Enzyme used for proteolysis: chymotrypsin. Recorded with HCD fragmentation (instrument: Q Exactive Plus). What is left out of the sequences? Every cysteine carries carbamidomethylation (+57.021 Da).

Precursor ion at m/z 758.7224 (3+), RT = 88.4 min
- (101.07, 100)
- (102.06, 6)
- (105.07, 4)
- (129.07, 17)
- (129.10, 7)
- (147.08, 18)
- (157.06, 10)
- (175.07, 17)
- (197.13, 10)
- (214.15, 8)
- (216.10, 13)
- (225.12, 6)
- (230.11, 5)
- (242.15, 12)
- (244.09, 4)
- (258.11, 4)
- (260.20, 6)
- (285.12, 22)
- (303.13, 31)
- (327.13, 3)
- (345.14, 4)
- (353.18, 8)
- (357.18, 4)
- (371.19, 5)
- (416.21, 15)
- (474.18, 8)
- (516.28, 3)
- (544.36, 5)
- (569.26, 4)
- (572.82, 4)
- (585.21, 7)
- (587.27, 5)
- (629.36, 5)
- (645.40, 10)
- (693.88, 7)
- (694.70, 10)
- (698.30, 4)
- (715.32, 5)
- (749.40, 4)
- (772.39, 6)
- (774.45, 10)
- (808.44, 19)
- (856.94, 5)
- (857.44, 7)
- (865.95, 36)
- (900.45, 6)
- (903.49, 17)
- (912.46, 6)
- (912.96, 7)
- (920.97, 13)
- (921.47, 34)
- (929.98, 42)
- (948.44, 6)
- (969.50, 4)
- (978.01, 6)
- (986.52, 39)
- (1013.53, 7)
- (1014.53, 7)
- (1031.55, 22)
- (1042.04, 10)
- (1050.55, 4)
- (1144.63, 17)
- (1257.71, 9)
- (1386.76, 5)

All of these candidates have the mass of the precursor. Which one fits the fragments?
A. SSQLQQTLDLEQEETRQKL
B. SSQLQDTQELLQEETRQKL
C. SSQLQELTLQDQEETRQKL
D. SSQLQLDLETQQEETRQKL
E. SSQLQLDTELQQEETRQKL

B fits best. b and y ions matched: 14 for A, 21 for B, 14 for C, 16 for D and 15 for E.

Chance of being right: 99%
Annotated peaks:
101.07 imm Q
929.98 y15++
986.52 y16++
865.95 y14++
921.47 y15-NH3++
303.13 b3+
1031.55 y8+
285.12 b3-H2O+
808.44 y13++
147.08 a2+
175.07 b2+
903.49 y7+
1144.63 y9+
416.21 b4+
216.10 internal SQ
920.97 y15-H2O++
242.15 internal QL
1042.04 y17-NH3++
774.45 y6+
157.06 b2-H2O+
645.40 y5+
1257.71 y10+
353.18 internal QEL-H2O
214.15 internal QL-CO
474.18 internal DTQE
1014.53 y8-NH3+
1013.53 y8-H2O+
857.44 y14-NH3++
693.88 y11++
260.20 y2+
102.06 imm E
978.01 y16-NH3++
1386.76 y11+
371.19 internal QEL
544.36 y4+
629.36 y10++
230.11 internal TQ
856.94 y14-H2O++
258.11 internal QE
572.82 y9++
749.40 y12-NH3++
1050.55 y17++
345.14 internal QDT
244.09 internal QD
357.18 internal LQD
327.13 internal QDT-H2O
516.28 y8++